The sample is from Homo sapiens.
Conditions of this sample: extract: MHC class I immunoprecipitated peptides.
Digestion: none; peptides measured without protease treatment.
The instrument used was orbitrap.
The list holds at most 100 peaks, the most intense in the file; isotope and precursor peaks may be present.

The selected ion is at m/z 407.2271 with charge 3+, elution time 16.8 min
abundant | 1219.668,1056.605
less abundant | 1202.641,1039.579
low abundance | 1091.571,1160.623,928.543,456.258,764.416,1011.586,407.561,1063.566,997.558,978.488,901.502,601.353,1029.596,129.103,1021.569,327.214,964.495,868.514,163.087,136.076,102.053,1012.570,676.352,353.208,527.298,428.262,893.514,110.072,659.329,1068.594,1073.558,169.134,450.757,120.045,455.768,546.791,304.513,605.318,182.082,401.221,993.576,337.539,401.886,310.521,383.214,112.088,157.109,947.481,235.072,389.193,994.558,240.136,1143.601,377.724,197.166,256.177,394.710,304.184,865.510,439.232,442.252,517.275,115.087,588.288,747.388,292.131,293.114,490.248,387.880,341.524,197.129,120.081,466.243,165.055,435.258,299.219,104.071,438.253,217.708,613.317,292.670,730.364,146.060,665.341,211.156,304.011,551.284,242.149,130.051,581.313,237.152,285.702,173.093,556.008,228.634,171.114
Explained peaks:
182.082 → y1+ +Y
466.243 → y3+ +RQ
764.416 → y6+ +AAR
964.495 → y8+ +AE
1063.566 → y9+ +V
256.177 → b2+ +RV
327.214 → b3+ +A
456.258 → b4+ +E
228.634 → b4++
527.298 → b5+ +A
377.724 → b7++ +AR
455.768 → b8++ +R
292.131 → y2-H2O+
293.114 → y2-NH3+
605.318 → y4-NH3+
676.352 → y5-NH3+
747.388 → y6-NH3+
120.081 → b2-NH3++
439.232 → b4-NH3+
893.514 → b8-NH3+
1021.569 → b9-NH3+
299.219 → a3+
428.262 → a4+
401.221 → parent-H2O+++
1219.668 → parent+
112.088 → R-NH3 immonium
136.076 → Y immonium
Best candidate: RVAEAARRQY
Match confidence: 90%
Alternatives: none
Modified residues: none
Formula: C51H86N20O15
Theoretical neutral mass: 1218.6582 Da
Bonds covered: 8 of 9
Source protein: Intermembrane lipid transfer protein VPS13D (VPS13D, Q5THJ4)
Protein's organism: Homo sapiens
Residues whose order the peaks leave open: A6-R7